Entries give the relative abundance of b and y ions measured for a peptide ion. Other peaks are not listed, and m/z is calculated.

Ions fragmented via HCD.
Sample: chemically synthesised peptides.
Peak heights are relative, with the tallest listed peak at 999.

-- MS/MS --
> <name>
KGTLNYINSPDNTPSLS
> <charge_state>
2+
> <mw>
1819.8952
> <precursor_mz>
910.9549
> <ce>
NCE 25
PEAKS
219.134 (I=70) y2
306.166 (I=20) y3
400.255 (I=40) b4
403.219 (I=999) y4
504.266 (I=110) y5
514.298 (I=30) b5
659.325 (I=40) b12²⁺
677.362 (I=120) b6
709.849 (I=629) b13²⁺
758.376 (I=70) b14²⁺
790.446 (I=220) b7
801.892 (I=100) b15²⁺
830.389 (I=150) y8
858.434 (I=120) b16²⁺
904.489 (I=130) b8
917.421 (I=80) y9
991.521 (I=250) b9
1031.464 (I=70) y10
1144.548 (I=30) y11
1203.600 (I=70) b11
1317.643 (I=80) b12
1418.691 (I=390) b13

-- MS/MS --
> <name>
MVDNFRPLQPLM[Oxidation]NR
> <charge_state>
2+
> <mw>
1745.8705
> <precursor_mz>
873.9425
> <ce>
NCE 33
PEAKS
175.119 (I=999) y1
231.116 (I=200) b2
646.334 (I=400) y5
701.375 (I=999) y11²⁺
763.356 (I=799) b6
984.530 (I=400) y8
1101.551 (I=799) b9
1311.688 (I=200) b11

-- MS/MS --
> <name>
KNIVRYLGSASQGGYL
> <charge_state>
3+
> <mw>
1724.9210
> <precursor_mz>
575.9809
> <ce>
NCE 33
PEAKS
132.102 (I=999) y1
243.145 (I=40) b2
295.165 (I=450) y2
352.187 (I=20) y3
356.229 (I=30) b3
444.277 (I=30) b7²⁺
455.298 (I=20) b4
472.787 (I=20) b8²⁺
516.303 (I=80) b9²⁺
551.822 (I=260) b10²⁺
595.338 (I=340) b11²⁺
611.399 (I=20) b5
659.367 (I=140) b12²⁺
687.878 (I=160) b13²⁺
716.389 (I=470) b14²⁺
742.399 (I=20) y14²⁺
774.462 (I=20) b6
797.920 (I=60) b15²⁺
887.546 (I=50) b7
944.568 (I=30) b8
1031.600 (I=20) b9
1102.637 (I=50) b10
1189.669 (I=60) b11

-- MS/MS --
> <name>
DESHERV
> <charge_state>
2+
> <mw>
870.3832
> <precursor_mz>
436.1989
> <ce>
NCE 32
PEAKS
118.086 (I=10) y1
245.077 (I=340) b2
270.648 (I=509) y4²⁺
274.187 (I=190) y2
314.164 (I=679) y5²⁺
332.109 (I=20) b3
377.659 (I=120) b6²⁺
378.685 (I=90) y6²⁺
403.230 (I=500) y3
469.168 (I=30) b4
540.289 (I=460) y4
627.321 (I=999) y5
756.363 (I=20) y6

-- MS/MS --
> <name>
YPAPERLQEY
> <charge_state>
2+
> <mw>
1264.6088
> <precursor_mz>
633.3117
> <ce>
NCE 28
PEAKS
182.081 (I=70) y1
261.123 (I=390) b2
311.124 (I=30) y2
332.160 (I=280) b3
467.735 (I=300) y7²⁺
478.253 (I=50) b8²⁺
503.254 (I=100) y8²⁺
542.775 (I=190) b9²⁺
551.780 (I=799) y9²⁺
708.367 (I=30) y5
714.357 (I=10) b6
827.441 (I=20) b7
837.410 (I=30) y6
934.463 (I=999) y7
955.500 (I=80) b8
1005.500 (I=559) y8
1084.542 (I=40) b9
1102.553 (I=150) y9

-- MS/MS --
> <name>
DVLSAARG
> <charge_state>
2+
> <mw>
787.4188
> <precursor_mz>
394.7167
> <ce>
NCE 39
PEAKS
215.103 (I=220) b2
232.140 (I=30) y2
303.178 (I=70) y3
374.215 (I=250) y4
461.247 (I=999) y5
574.331 (I=869) y6

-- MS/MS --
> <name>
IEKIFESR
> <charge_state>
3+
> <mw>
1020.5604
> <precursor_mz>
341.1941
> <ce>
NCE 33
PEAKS
175.119 (I=160) y1
262.151 (I=589) y2
371.229 (I=90) b3
391.194 (I=300) y3
538.262 (I=999) y4
651.346 (I=959) y5
779.441 (I=30) y6

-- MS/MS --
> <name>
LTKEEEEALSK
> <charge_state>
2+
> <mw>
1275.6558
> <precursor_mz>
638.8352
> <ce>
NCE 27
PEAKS
147.113 (I=70) y1
215.139 (I=120) b2
234.145 (I=210) y2
343.234 (I=50) b3
347.229 (I=60) y3
418.266 (I=70) y4
472.277 (I=90) b4
531.769 (I=999) y9²⁺
547.309 (I=60) y5
565.782 (I=10) b10²⁺
582.293 (I=579) y10²⁺
601.319 (I=40) b5
676.351 (I=80) y6
730.362 (I=30) b6
805.394 (I=170) y7
859.404 (I=30) b7
930.441 (I=50) b8
934.436 (I=350) y8
1043.526 (I=60) b9
1062.531 (I=180) y9
1130.558 (I=30) b10
1163.579 (I=30) y10

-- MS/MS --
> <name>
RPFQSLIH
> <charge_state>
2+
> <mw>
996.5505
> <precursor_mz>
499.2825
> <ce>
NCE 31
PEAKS
156.077 (I=999) y1
254.161 (I=10) b2
269.161 (I=120) y2
308.664 (I=20) b5²⁺
529.288 (I=30) b4
616.320 (I=150) b5
729.404 (I=360) b6
841.457 (I=20) y7
842.488 (I=490) b7

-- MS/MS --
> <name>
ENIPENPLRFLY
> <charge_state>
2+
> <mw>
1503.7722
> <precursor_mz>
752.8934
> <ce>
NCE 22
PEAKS
182.081 (I=60) y1
244.093 (I=470) b2
295.165 (I=70) y2
357.177 (I=380) b3
442.234 (I=60) y3
454.230 (I=10) b4
532.280 (I=60) b9²⁺
574.809 (I=639) y9²⁺
583.272 (I=20) b5
598.335 (I=60) y4
605.814 (I=360) b10²⁺
631.351 (I=150) y10²⁺
662.356 (I=500) b11²⁺
697.315 (I=50) b6
808.472 (I=180) y6
907.452 (I=20) b8
922.515 (I=70) y7
1051.557 (I=30) y8
1063.553 (I=100) b9
1148.610 (I=999) y9
1210.621 (I=90) b10
1261.694 (I=30) y10
1323.706 (I=30) b11

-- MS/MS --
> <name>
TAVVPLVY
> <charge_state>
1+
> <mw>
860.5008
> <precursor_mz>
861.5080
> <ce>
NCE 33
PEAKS
173.092 (I=350) b2
182.081 (I=40) y1
272.160 (I=999) b3
281.150 (I=410) y2
371.229 (I=190) b4
394.234 (I=50) y3
468.282 (I=80) b5
491.286 (I=799) y4
581.366 (I=200) b6
590.355 (I=60) y5

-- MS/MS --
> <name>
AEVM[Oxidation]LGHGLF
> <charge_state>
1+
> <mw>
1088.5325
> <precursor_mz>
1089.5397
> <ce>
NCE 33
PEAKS
166.086 (I=40) y1
201.087 (I=110) b2
300.155 (I=230) b3
447.191 (I=280) b4
473.251 (I=999) y4
530.272 (I=569) y5
560.275 (I=90) b5
617.296 (I=110) b6
643.356 (I=350) y6
754.355 (I=320) b7
790.392 (I=130) y7
811.377 (I=460) b8
889.460 (I=100) y8
924.461 (I=330) b9

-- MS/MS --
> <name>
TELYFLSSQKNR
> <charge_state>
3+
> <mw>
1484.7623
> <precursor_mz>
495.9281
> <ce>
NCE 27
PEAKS
175.119 (I=20) y1
231.098 (I=470) b2
289.162 (I=30) y2
316.677 (I=10) y5²⁺
344.182 (I=60) b3
360.193 (I=70) y6²⁺
416.735 (I=120) y7²⁺
490.270 (I=410) y8²⁺
545.315 (I=30) y4
571.801 (I=569) y9²⁺
628.343 (I=999) y10²⁺
632.347 (I=90) y5
692.865 (I=140) y11²⁺
719.379 (I=250) y6
832.464 (I=160) y7
979.532 (I=130) y8
1142.595 (I=20) y9